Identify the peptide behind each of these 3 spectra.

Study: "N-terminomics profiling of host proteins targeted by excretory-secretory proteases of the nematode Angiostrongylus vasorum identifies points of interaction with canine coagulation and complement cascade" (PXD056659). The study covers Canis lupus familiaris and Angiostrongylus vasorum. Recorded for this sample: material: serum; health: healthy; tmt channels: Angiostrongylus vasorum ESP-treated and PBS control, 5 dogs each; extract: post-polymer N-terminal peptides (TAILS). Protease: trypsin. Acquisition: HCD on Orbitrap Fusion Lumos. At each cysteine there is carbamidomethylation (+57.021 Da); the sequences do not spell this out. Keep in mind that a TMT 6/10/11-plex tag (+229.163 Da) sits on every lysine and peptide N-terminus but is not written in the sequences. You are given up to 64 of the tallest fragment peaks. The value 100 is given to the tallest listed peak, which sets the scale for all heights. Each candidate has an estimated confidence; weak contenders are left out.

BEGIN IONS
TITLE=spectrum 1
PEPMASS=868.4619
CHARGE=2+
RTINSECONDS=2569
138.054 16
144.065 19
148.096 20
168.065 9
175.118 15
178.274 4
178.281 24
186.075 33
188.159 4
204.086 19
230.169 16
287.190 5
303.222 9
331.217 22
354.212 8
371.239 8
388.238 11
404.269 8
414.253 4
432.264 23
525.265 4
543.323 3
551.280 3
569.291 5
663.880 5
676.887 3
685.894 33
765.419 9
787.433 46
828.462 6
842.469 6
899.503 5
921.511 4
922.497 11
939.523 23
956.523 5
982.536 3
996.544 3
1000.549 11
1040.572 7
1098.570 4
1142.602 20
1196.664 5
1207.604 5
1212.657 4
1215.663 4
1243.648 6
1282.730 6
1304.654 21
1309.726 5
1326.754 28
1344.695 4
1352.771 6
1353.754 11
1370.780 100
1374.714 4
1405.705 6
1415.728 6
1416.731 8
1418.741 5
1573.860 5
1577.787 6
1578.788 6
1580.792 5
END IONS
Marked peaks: 138.054 = oxonium HexNAc fragment; 144.065 = oxonium HexNAc fragment; 168.065 = oxonium HexNAc-2H2O; 175.118 = y1; 186.075 = oxonium HexNAc-H2O; 204.086 = oxonium HexNAc; 230.169 = intact tag; 303.222 = a1; 331.217 = b1; 354.212 = y3-NH3; 371.239 = y3; 404.269 = a2; 414.253 = b2-H2O; 432.264 = b2; 543.323 = y5; 569.291 = int. PPTTAT; 685.894 = Y0 2+; 787.433 = Y1 2+; 828.462 = b6; 842.469 = y8; 899.503 = b7; 921.511 = y9-H2O; 922.497 = y9-NH3; 939.523 = y9; 982.536 = b8-H2O; 1000.549 = b8; 1040.572 = y10; 1196.664 = b10; 1370.780 = Y0; 1573.860 = Y1
Proposed sequence: TTPPTTATPVR, carrying O-linked sugar of composition HexNAc1Hex1 (+365.132 Da) at an undetermined site
Chance of being right: 90%
Next best: n/a
Precursor neutral mass: 1734.909 Da

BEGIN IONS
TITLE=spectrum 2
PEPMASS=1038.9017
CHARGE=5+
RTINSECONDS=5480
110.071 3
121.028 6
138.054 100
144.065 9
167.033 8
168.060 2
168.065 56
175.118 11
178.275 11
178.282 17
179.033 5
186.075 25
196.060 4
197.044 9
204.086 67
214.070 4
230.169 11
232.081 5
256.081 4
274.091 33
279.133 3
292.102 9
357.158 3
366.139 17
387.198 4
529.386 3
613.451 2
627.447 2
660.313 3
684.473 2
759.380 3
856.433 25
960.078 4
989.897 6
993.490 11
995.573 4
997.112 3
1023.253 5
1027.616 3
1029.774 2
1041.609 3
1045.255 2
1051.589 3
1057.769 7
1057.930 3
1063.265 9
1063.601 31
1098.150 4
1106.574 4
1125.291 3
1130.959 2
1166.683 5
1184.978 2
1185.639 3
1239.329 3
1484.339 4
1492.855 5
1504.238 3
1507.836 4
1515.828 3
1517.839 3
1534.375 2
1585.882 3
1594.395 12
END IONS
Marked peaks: 110.071 = imm. H; 138.054 = oxonium HexNAc fragment; 144.065 = oxonium HexNAc fragment; 168.065 = oxonium HexNAc-2H2O; 175.118 = y1; 186.075 = oxonium HexNAc-H2O; 204.086 = oxonium HexNAc; 230.169 = intact tag; 274.091 = oxonium NeuAc-H2O; 292.102 = oxonium NeuAc; 357.158 = int. PVC; 366.139 = oxonium HexHexNAc; 387.198 = y3; 529.386 = b3 2+; 627.447 = b5 2+; 660.313 = y5; 684.473 = b6 2+; 759.380 = y6; 856.433 = y7; 993.490 = y8; 995.573 = Y0 3+; 1029.774 = a3; 1057.769 = b3; 1063.265 = Y1 3+; 1063.601 = Y1 3+ M+1; 1106.574 = y9; 1130.959 = Y2 3+; 1184.978 = Y3 3+; 1492.855 = Y0 2+; 1594.395 = Y1 2+
Proposed sequence: LKKPVN[Glycan:HexNAc4Hex5NeuAc2]FSNYIHPVCLPDR selected as M+1
Chance of being right: 90%
Next best: n/a
Modifications: an N-glycan of composition HexNAc4Hex5NeuAc2 on N6
Elemental formula: C213[13C]12H361N38[15N]3O94S
Precursor neutral mass: 5189.472 Da (M+1 peak)
Order not fixed by the main ion series: L1-K3, P4-V5, F7-Y10, C15-L16, P17-D18

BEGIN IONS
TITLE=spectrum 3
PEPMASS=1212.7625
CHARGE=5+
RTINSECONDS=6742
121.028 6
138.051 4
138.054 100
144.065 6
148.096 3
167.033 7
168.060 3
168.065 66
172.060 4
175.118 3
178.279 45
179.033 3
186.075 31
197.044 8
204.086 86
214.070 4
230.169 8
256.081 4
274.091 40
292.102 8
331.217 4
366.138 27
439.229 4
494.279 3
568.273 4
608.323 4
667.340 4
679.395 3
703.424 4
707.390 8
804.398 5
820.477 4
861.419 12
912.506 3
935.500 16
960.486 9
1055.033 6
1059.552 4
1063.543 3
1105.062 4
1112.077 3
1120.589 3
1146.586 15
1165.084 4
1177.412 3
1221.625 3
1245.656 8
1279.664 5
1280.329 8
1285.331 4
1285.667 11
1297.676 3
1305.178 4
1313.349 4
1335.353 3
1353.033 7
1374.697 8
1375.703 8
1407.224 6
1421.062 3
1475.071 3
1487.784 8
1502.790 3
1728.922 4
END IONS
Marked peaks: 138.054 = oxonium HexNAc fragment; 144.065 = oxonium HexNAc fragment; 168.065 = oxonium HexNAc-2H2O; 175.118 = y1; 186.075 = oxonium HexNAc-H2O; 204.086 = oxonium HexNAc; 230.169 = intact tag; 274.091 = oxonium NeuAc-H2O; 292.102 = oxonium NeuAc; 331.217 = b1; 366.138 = oxonium HexHexNAc; 439.229 = y3; 494.279 = b2; 568.273 = y4; 608.323 = b3; 667.340 = y5; 679.395 = a4; 703.424 = b8 2+; 707.390 = b4; 804.398 = y6; 820.477 = b5; 861.419 = y7; 935.500 = b6; 960.486 = y8; 1055.033 = b14-NH3 2+; 1059.552 = y9; 1063.543 = b14 2+; 1146.586 = y10; 1245.656 = y11; 1285.331 = Y0 3+; 1285.667 = Y0 3+ M+1; 1305.178 = b18 2+; 1353.033 = Y1 3+; 1374.697 = y12; 1375.703 = y12 M+1; 1487.784 = y13; 1728.922 = y15
Proposed sequence: TYNVLDLKN[Glycan:HexNAc4Hex5NeuAc2]TTCEDLQIEVSVVGHVEYTR selected as M+1
Chance of being right: 90%
Next best: n/a
Modifications: an N-glycan of composition HexNAc4Hex5NeuAc2 on N9
Elemental formula: C247[13C]8H411N47[15N]2O116S
Precursor neutral mass: 6058.776 Da (M+1 peak)
Order not fixed by the main ion series: L7-K8, N9-D14, L15-Q16, Y27-T28